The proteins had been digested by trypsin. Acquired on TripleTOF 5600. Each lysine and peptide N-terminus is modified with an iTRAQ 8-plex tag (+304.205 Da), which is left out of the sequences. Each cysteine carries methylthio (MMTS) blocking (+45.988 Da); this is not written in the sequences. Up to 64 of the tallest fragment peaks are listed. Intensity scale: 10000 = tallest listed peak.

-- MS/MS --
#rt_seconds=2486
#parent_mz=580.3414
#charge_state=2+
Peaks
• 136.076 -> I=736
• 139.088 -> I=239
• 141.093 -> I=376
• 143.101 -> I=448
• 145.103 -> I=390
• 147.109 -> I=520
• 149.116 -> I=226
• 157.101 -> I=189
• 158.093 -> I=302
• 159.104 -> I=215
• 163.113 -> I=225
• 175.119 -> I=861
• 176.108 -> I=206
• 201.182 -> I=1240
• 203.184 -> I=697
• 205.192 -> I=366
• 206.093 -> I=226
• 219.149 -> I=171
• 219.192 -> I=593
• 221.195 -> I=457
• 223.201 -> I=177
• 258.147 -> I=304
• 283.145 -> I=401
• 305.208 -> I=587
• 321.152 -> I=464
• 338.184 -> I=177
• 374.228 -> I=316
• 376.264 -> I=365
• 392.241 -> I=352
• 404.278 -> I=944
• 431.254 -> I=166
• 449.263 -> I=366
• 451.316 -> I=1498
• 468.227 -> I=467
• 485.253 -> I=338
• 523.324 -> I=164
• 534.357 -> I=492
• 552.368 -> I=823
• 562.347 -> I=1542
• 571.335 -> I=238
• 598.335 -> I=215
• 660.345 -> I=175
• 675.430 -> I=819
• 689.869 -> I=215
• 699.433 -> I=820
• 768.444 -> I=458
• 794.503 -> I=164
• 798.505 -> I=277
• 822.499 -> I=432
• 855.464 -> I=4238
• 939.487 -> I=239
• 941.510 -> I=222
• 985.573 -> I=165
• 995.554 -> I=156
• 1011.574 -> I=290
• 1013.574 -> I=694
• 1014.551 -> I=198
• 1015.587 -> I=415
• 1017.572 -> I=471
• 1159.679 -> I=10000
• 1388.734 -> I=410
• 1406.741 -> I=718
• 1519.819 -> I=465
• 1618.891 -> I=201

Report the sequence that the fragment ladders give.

From precursor m/z 580.3414 and charge 2+, the neutral mass comes to 1158.668 Da.

y series (read from the C-terminus; start 19.018, water plus a proton):
y1 175.119: +156.101 = R
y2 338.184: +163.065 = Y
y3 485.253: +147.069 = F
y4 598.335: +113.082 = L/I
y6 768.444: +170.109 = possibly A + V, or G + L/I (order not shown)
The last y ion falls 391.23 short of MH+, which corresponds to S with the terminal +304.21

b fragments, read from the N-terminus, starting with one proton (1.007):
b1 392.241: +391.234 = S with the terminal +304.21
b2 449.263: +57.022 = G
b3 562.347: +113.084 = L/I
b4 675.430: +113.083 = L/I
b5 822.499: +147.069 = F
b6 985.573: +163.074 = Y
End of the b ladder to MH+ - H2O: 156.09 = R

Sequence matched: SGLIFYR (theoretical mass 1158.670 Da). The mass differences alone cannot distinguish L from I.

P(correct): 99%
Ion assignments:
* 1159.679 = prec
* 562.347 = b3
* 175.119 = y1
* 675.430 = b4
* 136.076 = immonium Y
* 534.357 = a3
* 468.227 = y3-NH3
* 321.152 = y2-NH3
* 768.444 = y6
* 822.499 = b5
* 449.263 = b2
* 392.241 = b1
* 485.253 = y3
* 158.093 = y1-NH3
* 571.335 = prec-H2O 2+
* 598.335 = y4
* 338.184 = y2
* 431.254 = b2-H2O
* 985.573 = b6